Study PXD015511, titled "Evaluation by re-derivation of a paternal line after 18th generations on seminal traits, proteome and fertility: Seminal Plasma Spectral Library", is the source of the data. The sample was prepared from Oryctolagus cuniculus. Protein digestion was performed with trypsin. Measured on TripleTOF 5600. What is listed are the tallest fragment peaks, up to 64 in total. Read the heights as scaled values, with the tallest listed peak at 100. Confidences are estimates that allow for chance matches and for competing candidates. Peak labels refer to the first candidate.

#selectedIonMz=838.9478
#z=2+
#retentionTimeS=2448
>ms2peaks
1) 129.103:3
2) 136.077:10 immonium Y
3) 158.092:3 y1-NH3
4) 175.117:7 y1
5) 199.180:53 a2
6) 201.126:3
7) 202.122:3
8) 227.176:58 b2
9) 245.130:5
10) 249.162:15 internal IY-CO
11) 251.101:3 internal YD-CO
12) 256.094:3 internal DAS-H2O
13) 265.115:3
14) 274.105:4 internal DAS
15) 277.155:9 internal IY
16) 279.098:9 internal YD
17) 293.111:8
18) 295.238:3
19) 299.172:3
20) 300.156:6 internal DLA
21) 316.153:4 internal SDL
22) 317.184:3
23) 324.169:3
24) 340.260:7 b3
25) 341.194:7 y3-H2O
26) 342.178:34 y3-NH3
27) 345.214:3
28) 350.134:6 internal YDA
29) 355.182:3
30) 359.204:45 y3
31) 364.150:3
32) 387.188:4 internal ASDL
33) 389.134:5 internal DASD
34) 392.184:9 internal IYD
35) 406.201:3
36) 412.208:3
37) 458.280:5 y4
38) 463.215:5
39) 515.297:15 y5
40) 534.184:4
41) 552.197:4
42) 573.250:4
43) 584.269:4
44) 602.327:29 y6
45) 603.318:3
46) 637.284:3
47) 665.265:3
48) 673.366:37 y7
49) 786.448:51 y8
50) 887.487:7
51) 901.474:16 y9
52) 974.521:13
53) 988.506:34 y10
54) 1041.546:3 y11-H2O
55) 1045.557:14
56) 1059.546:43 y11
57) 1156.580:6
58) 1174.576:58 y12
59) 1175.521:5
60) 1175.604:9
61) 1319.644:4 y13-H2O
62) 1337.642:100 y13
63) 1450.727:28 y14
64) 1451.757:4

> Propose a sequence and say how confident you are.
LLIYDASDLASGVPSR [very strong]